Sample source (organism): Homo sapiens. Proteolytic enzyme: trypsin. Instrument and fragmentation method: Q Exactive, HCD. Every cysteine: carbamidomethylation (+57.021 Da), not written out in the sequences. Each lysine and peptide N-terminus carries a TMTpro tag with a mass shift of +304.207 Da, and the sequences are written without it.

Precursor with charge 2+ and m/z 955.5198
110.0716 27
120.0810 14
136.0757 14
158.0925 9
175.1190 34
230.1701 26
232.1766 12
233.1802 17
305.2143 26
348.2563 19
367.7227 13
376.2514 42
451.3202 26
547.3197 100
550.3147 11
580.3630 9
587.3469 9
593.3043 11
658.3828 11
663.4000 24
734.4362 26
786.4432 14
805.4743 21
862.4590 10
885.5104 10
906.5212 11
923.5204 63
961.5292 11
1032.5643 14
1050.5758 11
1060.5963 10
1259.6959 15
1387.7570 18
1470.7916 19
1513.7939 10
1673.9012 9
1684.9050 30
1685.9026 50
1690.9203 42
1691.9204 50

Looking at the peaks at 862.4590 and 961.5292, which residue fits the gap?
The gap is 99.0702, which matches valine (V), residue mass 99.0684.

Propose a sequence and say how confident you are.
AM[+15.9949]GAAQVVVTDLSATR, probability 99%

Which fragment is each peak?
{"547.3197": "y5", "923.5204": "parent-CH4SO²⁺", "376.2514": "b1", "175.1190": "y1", "305.2143": "intact tag", "1470.7916": "y15-CH4SO", "348.2563": "a1", "1387.7570": "y14", "1259.6959": "y12", "786.4432": "b6-CH4SO", "961.5292": "y9", "658.3828": "b5-CH4SO", "862.4590": "y8", "885.5104": "b7-CH4SO", "1060.5963": "y10", "587.3469": "b4-CH4SO", "158.0925": "y1-NH3"}

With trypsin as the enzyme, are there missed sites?
No.

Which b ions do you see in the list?
b1.

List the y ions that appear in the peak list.
y1, y5, y8, y9, y10, y12 and y14.

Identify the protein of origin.
Sorbitol dehydrogenase (SORD, Q00796), residues 194 to 209.